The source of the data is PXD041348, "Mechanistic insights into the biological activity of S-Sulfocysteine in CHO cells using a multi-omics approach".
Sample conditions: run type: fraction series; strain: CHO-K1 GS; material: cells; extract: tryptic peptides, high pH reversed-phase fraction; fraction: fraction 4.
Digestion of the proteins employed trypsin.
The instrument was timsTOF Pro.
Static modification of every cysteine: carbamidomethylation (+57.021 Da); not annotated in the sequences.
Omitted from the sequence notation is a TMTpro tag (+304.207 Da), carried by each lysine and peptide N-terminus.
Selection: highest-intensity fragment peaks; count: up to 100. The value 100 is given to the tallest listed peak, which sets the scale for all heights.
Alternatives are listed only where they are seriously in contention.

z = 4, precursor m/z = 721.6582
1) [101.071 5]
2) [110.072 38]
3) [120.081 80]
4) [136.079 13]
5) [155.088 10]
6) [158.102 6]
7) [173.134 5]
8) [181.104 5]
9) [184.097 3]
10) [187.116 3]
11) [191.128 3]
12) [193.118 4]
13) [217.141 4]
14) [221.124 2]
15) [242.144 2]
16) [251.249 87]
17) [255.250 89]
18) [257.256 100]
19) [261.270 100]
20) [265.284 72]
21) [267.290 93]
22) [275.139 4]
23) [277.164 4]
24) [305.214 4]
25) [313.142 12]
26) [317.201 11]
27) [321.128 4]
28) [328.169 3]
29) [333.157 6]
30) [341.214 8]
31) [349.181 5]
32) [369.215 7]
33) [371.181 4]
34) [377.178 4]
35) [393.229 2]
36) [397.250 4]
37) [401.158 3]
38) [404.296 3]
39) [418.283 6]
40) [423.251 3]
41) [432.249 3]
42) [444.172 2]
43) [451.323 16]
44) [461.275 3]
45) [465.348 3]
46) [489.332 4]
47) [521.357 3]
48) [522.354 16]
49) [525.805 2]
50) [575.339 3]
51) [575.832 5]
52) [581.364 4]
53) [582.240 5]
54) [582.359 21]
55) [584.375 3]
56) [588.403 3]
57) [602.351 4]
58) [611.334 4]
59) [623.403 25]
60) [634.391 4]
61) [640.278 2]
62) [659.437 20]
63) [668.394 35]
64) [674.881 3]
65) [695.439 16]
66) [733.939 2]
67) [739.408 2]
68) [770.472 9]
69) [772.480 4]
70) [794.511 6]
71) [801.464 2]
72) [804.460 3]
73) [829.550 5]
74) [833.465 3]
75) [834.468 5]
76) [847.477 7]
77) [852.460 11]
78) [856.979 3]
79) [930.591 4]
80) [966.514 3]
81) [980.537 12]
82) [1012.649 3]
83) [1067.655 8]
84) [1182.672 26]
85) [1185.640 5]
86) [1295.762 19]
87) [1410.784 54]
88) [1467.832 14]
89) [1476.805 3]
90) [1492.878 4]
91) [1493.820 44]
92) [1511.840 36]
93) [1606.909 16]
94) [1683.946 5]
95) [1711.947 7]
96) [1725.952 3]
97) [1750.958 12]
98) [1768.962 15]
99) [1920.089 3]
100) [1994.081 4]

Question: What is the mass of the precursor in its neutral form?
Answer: With 1.00728 as the proton mass, (m/z − 1.00728) × 4 = 2882.604 Da.

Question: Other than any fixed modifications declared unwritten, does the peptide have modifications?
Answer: The answer is no.

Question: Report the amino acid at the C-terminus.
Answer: Residue: lysine (K).

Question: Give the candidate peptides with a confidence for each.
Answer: ALVAIGTHDLDTLSGPFTFTAK
Conf.: almost certain, 99%
Other candidates: none

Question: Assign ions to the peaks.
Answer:
mz,ion
110.072,immonium H
120.081,immonium F
305.214,intact tag
451.323,y1
489.332,b2
522.354,y2
588.403,b3
623.403,y3
659.437,b4
770.472,y4
829.550,b6
847.477,b14-H2O++
930.591,b7
1067.655,b8
1182.672,b9
1295.762,b10
1410.784,b11
1493.820,b12-H2O
1511.840,b12
1606.909,b13-H2O
1683.946,y13-H2O
1711.947,b14
1750.958,b15-H2O
1768.962,b15
Probable co-eluting peptide: LYSPSQIGAFVLMK, 3+, precursor 721.42. Ions: b2 581.364, y2 582.359, b3 668.394, y3 695.439, y4 794.511, b6 980.537